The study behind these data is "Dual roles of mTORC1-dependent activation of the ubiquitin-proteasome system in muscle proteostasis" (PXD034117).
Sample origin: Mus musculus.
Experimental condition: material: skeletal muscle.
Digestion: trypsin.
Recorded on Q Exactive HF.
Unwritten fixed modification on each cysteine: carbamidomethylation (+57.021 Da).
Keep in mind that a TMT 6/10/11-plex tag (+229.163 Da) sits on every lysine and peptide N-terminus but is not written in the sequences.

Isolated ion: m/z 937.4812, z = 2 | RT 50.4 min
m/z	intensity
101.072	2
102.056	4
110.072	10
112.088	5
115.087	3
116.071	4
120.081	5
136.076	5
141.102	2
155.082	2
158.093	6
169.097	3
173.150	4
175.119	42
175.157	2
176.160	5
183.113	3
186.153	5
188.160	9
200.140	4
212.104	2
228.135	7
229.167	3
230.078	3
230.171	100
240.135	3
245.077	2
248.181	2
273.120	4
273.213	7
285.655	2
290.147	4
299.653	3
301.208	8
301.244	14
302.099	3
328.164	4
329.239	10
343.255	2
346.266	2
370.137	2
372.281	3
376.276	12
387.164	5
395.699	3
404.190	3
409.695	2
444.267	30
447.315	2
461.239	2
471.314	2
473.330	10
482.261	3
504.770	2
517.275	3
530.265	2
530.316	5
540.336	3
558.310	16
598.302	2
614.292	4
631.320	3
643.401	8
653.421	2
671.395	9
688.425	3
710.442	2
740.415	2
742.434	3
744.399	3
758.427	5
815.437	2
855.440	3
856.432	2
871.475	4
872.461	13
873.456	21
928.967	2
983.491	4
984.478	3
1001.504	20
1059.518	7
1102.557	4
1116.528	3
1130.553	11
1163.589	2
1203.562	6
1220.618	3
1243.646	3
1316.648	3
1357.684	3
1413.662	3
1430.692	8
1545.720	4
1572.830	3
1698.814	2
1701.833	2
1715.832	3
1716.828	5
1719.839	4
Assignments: y1 at 175.119, y2 at 290.147, y3 at 404.190, y4 at 517.275, y5 at 631.320, y6 at 744.399, y7 at 815.437, y8 at 872.461, y9 at 1001.504, y10 at 1116.528, y11 at 1203.562, y12 at 1316.648, y13 at 1430.692, y14 at 1545.720, b1 at 329.239, b2 at 444.267, b3 at 558.310, b4 at 671.395, b5 at 758.427, b6 at 873.456, b8 at 1059.518, b9 at 1130.553, b10 at 1243.646, b11 at 1357.684, y1-NH3 at 158.093, y2-NH3 at 273.120, y3-NH3 at 387.164, y5-NH3 at 614.292, y9-H2O at 983.491, y13-NH3 at 1413.662, b5-H2O at 740.415, b6-H2O at 855.440, b6-NH3 at 856.432, b7-H2O at 984.478, a1 at 301.244, a3 at 530.316, a4 at 643.401, a9 at 1102.557, precursor-NH3++ at 928.967, int NL-CO at 200.140, int NL at 228.135, int DN at 230.078, int DE at 245.077, int DEG at 302.099, immonium E at 102.056, immonium R-NH3 at 112.088, intact tag at 230.171
Likeliest peptide: VDNLSDEGALNINDR (0.99)
Modified residues: only the fixed ones
Monoisotopic mass: 1872.9380 Da
Error: +5.2 ppm
Matched intensity: 70%
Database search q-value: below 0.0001
Species: Mus musculus
Order not shown by the fragments: none